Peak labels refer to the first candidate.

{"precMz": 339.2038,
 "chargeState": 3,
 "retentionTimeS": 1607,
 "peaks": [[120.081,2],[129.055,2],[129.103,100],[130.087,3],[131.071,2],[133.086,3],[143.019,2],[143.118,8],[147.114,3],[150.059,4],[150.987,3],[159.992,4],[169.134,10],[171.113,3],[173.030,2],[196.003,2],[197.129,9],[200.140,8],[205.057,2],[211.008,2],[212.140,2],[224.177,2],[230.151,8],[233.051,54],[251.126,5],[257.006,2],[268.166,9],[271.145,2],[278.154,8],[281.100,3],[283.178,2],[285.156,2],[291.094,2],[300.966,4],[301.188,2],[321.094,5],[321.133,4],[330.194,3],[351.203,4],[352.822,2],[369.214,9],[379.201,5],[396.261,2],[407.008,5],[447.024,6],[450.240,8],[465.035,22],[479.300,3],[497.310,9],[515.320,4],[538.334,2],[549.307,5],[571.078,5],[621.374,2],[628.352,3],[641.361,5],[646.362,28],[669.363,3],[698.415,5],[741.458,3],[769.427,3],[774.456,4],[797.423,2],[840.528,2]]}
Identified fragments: 150.059 = y1 +M, 278.154 = y2 +K, 379.201 = y3 +T, 450.240 = y4 +A, 549.307 = y5 +V, 646.362 = y6 +P, 774.456 = y7 +K, 171.113 = b2 +VA, 628.352 = y6-H2O, 143.118 = a2
Suggested sequence: VAAKPVATKM 99%
PTMs: none; Calculated mass: 1014.5896 Da; Matched intensity: 17%; Source protein: Collagen alpha-3(VI) chain (COL6A3, P12111); Residues: 2918-2927; Measured neutral mass: 1014.590 Da

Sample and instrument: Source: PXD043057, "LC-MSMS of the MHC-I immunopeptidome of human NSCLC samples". organism=Homo sapiens. Sample details: material: lung tumor tissue; clinical group: non-small cell lung carcinoma; extract: MHC class I immunoprecipitation (W6/32), eluted peptides. No protease digestion was performed before the peptides were measured. Mass spectrometer: orbitrap.